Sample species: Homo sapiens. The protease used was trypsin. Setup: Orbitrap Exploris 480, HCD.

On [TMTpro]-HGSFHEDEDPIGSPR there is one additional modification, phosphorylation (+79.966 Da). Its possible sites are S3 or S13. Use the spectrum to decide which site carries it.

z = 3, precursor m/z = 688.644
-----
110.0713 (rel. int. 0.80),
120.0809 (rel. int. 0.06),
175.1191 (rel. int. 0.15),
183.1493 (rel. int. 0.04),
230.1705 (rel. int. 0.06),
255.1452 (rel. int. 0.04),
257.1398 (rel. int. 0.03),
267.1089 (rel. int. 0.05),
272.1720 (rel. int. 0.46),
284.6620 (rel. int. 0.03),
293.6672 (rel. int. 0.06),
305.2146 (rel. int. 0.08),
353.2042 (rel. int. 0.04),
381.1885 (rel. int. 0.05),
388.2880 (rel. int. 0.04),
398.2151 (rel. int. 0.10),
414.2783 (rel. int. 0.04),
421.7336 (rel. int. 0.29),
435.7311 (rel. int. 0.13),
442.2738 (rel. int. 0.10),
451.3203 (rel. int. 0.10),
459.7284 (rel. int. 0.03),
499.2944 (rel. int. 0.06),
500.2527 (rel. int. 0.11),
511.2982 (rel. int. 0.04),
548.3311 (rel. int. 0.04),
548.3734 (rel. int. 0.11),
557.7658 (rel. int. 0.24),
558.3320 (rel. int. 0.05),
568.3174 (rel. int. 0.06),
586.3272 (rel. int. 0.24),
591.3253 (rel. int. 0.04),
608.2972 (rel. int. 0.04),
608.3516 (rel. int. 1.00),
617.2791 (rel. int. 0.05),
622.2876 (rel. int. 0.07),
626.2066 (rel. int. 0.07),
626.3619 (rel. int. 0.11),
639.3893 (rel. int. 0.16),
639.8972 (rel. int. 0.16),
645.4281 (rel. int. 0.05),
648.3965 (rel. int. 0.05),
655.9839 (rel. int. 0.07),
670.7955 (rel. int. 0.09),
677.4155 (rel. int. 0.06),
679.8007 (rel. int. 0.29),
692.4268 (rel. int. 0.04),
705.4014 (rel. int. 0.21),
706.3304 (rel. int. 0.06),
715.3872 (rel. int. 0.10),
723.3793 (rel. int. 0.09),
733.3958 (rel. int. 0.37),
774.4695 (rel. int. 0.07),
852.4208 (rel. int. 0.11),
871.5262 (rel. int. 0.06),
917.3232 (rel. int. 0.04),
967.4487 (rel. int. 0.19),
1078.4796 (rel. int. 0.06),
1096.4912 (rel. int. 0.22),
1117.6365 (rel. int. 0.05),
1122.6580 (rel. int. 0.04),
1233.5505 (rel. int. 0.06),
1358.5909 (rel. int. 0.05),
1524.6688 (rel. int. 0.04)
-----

Judged by b7²⁺ at 557.7658, b9²⁺ at 679.8007 and b4 at 733.3958, the fit is to S13 and not to S3. Site = S13; peptide = [TMTpro]-HGSFHEDEDPIGS[Phospho]PR.

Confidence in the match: secure
Fragment annotation:
- 175.12: y1
- 272.17: y2
- 706.33: y6
- 442.27: b1
- 499.29: b2
- 586.33: b3
- 293.67: b3²⁺
- 733.40: b4
- 435.73: b5²⁺
- 500.25: b6²⁺
- 557.77: b7²⁺
- 622.29: b8²⁺
- 1358.59: b9
- 679.80: b9²⁺
- 255.15: y2-NH3
- 398.22: y4-H3PO4
- 511.30: y5-H3PO4
- 608.35: y6-H3PO4
- 723.38: y7-H3PO4
- 852.42: y8-H3PO4
- 967.45: y9-H3PO4
- 1233.55: y11-H3PO4
- 617.28: y11-H3PO4²⁺
- 1524.67: y14-H3PO4
- 568.32: b3-H2O
- 284.66: b3-H2O²⁺
- 715.39: b4-H2O
- 670.80: b9-H2O²⁺
- 414.28: a1
- 558.33: a3
- 705.40: a4
- 655.98: precursor-H3PO4³⁺
- 267.11: HE internal
- 110.07: immonium H
- 120.08: immonium F
- 305.21: intact tag